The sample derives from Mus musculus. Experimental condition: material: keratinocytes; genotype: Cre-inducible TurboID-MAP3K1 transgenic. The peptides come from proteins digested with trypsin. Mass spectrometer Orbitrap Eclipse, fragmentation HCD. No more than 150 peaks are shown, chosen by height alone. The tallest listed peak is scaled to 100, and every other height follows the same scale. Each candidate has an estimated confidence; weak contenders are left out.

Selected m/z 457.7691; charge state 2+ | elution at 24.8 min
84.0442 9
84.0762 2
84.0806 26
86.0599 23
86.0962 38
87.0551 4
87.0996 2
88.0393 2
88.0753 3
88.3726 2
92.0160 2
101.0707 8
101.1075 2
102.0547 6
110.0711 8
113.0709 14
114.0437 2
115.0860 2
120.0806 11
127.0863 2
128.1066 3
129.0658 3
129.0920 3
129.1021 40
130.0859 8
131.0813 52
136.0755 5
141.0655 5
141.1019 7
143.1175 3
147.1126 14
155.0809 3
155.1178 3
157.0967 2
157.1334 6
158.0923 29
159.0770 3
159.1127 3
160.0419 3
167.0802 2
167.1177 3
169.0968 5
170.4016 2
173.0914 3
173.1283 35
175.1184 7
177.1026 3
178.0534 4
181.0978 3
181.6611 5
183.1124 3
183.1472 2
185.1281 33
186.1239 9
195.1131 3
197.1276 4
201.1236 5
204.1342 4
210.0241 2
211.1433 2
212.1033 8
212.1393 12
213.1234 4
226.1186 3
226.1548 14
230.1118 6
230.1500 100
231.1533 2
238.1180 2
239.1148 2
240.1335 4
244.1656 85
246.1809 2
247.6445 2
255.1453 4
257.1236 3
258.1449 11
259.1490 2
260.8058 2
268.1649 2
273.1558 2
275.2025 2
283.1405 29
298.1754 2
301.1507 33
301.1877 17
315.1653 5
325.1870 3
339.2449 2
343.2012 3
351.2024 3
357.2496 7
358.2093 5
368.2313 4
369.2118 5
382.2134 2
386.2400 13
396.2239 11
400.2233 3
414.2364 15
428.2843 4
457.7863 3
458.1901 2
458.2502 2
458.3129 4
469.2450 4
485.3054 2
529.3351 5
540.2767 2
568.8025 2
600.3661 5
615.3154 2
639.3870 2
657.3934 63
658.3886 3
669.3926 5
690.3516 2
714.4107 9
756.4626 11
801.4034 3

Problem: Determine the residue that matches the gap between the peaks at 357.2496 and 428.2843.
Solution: Gap of 71.0347 observed, consistent with residue mass 71.0371 for alanine (A).

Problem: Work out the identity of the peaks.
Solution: 147.1126 y1, 244.1656 y2, 357.2496 y3, 428.2843 y4, 529.3351 y5, 600.3661 y6, 657.3934 y7, 756.4626 y8, 159.0770 b1, 258.1449 b2, 315.1653 b3, 129.1021 y1-H2O, 130.0859 y1-NH3, 226.1548 y2-H2O, 639.3870 y7-H2O, 240.1335 b2-H2O, 469.2450 b5-H2O, 540.2767 b6-H2O, 131.0813 a1, 230.1500 a2, 101.0707 int. GA-CO, 129.0658 int. GA, 155.0809 int. AT-H2O, 157.0967 int. VG, 157.1334 int. AL-CO, 173.0914 int. AT, 183.1472 int. LP-CO, 185.1281 int. AL, 211.1433 int. LP, 212.1033 int. GAT-H2O, 230.1118 int. GAT, 301.1507 int. GATA, 84.0806 immonium K-NH3, 86.0962 immonium L/I, 101.1075 immonium K, 87.0996 immonium L/I isotope, 231.1533 a2 isotope, 259.1490 b2 isotope

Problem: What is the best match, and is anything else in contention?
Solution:
1) [+57.0215]-TVGATALPK (85%)

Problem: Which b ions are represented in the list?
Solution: b1, b2 and b3.